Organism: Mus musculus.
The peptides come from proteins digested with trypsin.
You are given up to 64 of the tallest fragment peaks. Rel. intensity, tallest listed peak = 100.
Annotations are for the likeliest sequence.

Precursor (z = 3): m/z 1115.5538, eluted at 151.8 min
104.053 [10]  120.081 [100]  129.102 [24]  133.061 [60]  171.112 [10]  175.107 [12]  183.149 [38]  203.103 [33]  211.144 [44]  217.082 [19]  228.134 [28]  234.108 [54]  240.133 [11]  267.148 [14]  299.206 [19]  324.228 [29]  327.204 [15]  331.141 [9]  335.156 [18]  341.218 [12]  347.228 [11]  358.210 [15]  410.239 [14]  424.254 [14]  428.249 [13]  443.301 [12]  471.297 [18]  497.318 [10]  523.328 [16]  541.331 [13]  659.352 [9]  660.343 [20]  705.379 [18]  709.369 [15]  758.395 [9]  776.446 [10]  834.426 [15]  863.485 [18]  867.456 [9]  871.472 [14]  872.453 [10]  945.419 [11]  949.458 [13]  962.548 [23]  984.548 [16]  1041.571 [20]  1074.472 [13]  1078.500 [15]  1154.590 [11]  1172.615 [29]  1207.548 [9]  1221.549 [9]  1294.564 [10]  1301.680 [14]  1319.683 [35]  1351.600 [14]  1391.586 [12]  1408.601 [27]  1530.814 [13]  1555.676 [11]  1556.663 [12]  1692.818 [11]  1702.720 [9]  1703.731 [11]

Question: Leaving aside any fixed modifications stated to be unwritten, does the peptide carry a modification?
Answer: Yes, the peptide carries carbamidomethylation on C8.

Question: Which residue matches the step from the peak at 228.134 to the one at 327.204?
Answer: That is a gap of 99.070, so it matches valine (V) (residue mass 99.068).

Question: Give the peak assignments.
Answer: 133.061 (y(1)+) | 234.108 (y(2)+) | 335.156 (y(3)+) | 705.379 (y(6)+) | 834.426 (y(7)+) | 949.458 (y(8)+) | 1078.500 (y(9)+) | 1207.548 (y(10)+) | 1294.564 (y(11)+) | 1351.600 (y(12)+) | 1408.601 (y(13)+) | 1555.676 (y(14)+) | 1702.720 (y(15)+) | 171.112 (b(2)+) | 228.134 (b(3)+) | 327.204 (b(4)+) | 428.249 (b(5)+) | 541.331 (b(6)+) | 758.395 (b(8)+) | 871.472 (b(9)+) | 984.548 (b(10)+) | 1041.571 (b(11)+) | 1172.615 (b(12)+) | 1319.683 (b(13)+) | 217.082 (y(2)-NH3+) | 1391.586 (y(13)-NH3+) | 410.239 (b(5)-H2O+) | 523.328 (b(6)-H2O+) | 1154.590 (b(12)-H2O+) | 1301.680 (b(13)-H2O+) | 299.206 (a(4)+) | 175.107 (internal TT-CO) | 183.149 (internal PL-CO) | 203.103 (internal TT) | 211.144 (internal PL) | 324.228 (internal PLI) | 331.141 (internal IGC(cam)) | 358.210 (internal FPL) | 471.297 (internal FPLI) | 104.053 (imm M) | 120.081 (imm F) | 1703.731 (y(15)+ 13C)

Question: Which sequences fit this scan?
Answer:
#1 AVGVTIGC(cam)ILGMFPLIFFGGSEEDEKLETTN | 99%

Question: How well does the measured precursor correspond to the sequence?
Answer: Calculated m/z: 1115.5525; error: +1.2 ppm.

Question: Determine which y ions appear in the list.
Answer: y1, y2, y3, y6, y7, y8, y9, y10, y11, y12, y13, y14 and y15.

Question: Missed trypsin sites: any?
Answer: Missed sites: 1, after K26.